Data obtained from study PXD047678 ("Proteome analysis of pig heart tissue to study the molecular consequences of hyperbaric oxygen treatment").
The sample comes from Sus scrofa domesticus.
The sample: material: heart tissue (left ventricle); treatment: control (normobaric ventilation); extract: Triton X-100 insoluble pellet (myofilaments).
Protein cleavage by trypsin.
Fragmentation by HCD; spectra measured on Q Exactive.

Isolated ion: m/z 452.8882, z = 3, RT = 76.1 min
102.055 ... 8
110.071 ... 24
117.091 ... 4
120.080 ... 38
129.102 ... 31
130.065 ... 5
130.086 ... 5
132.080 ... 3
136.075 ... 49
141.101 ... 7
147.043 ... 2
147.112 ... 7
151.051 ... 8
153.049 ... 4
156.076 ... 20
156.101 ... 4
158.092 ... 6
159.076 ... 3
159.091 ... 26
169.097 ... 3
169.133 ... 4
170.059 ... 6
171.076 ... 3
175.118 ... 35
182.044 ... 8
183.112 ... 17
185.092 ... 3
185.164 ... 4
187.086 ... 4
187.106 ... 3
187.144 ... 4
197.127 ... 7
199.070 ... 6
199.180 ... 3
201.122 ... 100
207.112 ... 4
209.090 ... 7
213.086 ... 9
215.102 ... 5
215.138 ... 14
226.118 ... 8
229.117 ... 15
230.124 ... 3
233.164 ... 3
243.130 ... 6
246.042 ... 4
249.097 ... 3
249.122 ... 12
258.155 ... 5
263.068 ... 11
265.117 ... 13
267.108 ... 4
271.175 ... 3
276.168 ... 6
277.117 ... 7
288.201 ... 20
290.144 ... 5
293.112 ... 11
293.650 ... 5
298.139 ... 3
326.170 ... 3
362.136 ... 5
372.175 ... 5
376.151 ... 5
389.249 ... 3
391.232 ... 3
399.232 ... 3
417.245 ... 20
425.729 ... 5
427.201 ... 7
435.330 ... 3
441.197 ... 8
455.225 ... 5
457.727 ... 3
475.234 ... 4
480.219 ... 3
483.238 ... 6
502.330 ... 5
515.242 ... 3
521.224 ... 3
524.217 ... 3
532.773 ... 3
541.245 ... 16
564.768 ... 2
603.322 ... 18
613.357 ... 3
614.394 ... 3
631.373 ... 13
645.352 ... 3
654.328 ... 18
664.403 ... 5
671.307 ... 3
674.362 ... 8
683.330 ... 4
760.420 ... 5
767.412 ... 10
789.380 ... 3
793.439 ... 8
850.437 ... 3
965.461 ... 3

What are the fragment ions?
110.071 → immonium H
158.092 → y(1)-NH3
175.118 → y(1)
201.122 → a(2)
229.117 → b(2)
290.144 → y(2)
362.136 → int. VDM[Oxidation]
376.151 → int. DM[Oxidation]L
425.729 → y(7)-CH4SO^2+
427.201 → y(3)
457.727 → y(7)^2+
480.219 → int. LNHD
483.238 → y(8)-CH4SO^2+
515.242 → y(8)^2+
524.217 → y(4)-NH3
532.773 → y(9)-CH4SO^2+
541.245 → y(4)
564.768 → y(9)^2+
654.328 → y(5)
767.412 → y(6)

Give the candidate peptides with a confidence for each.
DLVDM[Oxidation]LLNHDR
Estimated confidence: 0.90

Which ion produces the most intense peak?
Assignment for m/z 201.122: a(2), i.e. the first 2 residues (DL), charge 1+, minus CO.

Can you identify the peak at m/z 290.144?
The ion y(2) accounts for m/z 290.144: the last 2 residues (DR), charge 1+.